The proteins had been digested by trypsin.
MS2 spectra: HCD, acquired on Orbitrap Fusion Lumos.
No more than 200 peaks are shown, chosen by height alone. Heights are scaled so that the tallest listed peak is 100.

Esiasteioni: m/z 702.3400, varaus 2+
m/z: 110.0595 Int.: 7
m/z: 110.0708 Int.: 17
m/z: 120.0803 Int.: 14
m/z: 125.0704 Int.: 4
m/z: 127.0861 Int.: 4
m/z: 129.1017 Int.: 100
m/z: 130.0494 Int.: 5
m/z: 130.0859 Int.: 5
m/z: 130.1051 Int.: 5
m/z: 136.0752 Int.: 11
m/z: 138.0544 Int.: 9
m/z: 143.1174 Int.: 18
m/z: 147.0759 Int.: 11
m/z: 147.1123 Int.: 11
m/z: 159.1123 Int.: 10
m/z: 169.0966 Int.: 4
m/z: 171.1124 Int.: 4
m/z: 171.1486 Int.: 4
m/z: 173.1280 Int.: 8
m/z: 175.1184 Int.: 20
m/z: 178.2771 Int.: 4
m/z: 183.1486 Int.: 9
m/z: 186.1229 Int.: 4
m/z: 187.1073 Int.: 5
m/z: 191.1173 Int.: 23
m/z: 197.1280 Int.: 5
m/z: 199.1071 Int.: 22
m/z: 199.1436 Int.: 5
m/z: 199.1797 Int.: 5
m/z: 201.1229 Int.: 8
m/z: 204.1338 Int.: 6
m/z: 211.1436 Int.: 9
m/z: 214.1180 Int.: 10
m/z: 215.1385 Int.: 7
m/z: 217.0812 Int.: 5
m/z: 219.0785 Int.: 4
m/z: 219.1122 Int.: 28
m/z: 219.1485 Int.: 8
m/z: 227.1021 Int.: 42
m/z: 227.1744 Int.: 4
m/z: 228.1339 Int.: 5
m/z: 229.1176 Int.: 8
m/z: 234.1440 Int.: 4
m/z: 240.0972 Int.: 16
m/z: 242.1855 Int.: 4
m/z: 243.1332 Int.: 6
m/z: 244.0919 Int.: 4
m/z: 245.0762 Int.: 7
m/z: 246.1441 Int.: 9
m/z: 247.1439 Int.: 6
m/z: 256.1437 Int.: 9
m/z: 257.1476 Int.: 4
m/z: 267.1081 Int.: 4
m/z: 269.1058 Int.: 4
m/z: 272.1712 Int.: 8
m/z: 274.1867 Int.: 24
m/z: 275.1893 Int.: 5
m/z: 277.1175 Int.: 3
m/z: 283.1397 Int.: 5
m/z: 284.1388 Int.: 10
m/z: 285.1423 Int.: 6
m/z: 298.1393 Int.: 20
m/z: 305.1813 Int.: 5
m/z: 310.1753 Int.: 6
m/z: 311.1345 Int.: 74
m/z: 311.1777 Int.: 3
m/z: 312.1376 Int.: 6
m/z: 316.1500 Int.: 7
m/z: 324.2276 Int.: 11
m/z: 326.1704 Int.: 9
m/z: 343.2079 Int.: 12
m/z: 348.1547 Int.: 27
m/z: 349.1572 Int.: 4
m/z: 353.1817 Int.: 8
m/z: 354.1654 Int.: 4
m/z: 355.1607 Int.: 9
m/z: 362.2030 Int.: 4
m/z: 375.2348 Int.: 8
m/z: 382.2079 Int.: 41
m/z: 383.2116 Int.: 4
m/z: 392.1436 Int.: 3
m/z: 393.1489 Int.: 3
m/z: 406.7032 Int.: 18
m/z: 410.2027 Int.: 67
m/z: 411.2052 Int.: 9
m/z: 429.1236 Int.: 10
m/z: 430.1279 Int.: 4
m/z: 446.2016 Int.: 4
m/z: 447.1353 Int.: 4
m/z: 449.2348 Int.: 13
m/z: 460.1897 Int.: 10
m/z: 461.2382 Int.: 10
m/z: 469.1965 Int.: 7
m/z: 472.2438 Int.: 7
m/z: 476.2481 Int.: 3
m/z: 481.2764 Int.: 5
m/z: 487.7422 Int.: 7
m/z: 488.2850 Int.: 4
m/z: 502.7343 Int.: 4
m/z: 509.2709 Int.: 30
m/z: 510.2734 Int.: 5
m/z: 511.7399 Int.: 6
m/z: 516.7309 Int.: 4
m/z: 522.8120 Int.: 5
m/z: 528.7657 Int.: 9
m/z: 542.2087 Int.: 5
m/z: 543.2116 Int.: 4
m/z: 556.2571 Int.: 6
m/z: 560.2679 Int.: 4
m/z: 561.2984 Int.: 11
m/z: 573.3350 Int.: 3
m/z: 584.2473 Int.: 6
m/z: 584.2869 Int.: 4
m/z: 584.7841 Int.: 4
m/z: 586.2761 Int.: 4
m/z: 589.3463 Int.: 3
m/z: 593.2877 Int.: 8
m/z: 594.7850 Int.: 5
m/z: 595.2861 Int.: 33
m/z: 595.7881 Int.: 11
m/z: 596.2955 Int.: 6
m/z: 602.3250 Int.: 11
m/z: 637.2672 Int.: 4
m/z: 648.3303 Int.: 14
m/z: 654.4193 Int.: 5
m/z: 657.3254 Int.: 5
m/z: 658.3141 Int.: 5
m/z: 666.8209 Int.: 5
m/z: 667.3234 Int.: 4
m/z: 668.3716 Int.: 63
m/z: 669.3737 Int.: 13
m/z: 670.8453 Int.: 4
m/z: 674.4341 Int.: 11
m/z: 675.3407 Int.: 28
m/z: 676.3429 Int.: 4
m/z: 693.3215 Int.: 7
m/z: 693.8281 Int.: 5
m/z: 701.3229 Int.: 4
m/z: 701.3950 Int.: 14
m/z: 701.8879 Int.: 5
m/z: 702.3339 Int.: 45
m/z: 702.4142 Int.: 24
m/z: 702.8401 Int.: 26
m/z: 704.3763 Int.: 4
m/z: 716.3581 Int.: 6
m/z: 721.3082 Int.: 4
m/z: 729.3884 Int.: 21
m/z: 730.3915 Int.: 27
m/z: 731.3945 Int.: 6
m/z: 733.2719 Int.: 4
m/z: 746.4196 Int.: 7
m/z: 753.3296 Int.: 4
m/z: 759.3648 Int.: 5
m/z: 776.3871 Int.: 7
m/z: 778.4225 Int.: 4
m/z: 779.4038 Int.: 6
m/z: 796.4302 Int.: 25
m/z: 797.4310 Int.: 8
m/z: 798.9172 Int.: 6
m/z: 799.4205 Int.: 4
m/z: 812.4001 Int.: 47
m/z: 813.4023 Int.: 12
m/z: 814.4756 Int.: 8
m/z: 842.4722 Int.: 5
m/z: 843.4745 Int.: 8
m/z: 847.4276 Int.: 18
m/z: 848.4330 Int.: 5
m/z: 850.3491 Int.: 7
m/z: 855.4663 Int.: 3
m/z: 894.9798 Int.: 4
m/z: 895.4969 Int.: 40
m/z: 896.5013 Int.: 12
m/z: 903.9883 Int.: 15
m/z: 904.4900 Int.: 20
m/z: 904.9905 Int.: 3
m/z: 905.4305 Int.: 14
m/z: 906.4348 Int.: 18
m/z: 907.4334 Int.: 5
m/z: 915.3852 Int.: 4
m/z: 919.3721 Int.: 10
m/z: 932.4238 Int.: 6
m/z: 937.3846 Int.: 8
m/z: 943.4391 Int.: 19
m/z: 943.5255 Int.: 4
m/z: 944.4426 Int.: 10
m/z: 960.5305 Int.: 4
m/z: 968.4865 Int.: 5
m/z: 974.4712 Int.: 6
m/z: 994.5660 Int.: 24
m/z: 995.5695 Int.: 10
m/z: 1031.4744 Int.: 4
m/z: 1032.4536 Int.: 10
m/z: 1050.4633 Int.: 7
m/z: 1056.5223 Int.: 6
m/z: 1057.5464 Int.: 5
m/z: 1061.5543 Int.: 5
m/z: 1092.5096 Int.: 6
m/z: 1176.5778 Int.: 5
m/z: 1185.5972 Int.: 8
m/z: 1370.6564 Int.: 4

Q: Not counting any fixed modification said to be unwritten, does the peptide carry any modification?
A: No, none.

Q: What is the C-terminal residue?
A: Arginine, i.e. R.

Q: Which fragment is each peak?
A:
* 175.1184 = y(1) +R
* 375.2348 = y(3) +SL
* 561.2984 = y(5) +GE
* 675.3407 = y(6) +N
* 812.4001 = y(7) +H
* 406.7032 = y(7)(2+)
* 943.4391 = y(8) +M
* 1056.5223 = y(9) +L
* 528.7657 = y(9)(2+)
* 593.2877 = y(10)(2+) +E
* 666.8209 = y(11)(2+) +F
* 219.1122 = b(2) +AF
* 348.1547 = b(3) +E
* 461.2382 = b(4) +L
* 657.3254 = y(6)-18
* 658.3141 = y(6)-17
* 584.2869 = y(10)-18(2+)
* 191.1173 = a(2)
* 702.3339 = parent(2+)
* 110.0708 = imm(H)
* 120.0803 = imm(F)
* 349.1572 = b(3) 13C
* 584.7841 = y(10)-18(2+) 13C
* 667.3234 = y(11)(2+) 13C
* 676.3429 = y(6) 13C
* 702.8401 = parent(2+) 13C
* 813.4023 = y(7) 13C
* 944.4426 = y(8) 13C

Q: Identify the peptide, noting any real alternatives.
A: AFELMHNGESLR (0.99)

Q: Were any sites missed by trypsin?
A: No missed cleavages.

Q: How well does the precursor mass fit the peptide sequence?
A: Calculation gives m/z 702.3404, hence an error of -0.6 ppm.

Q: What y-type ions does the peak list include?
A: y1, y3, y5, y6, y7, y8, y9, y10 and y11.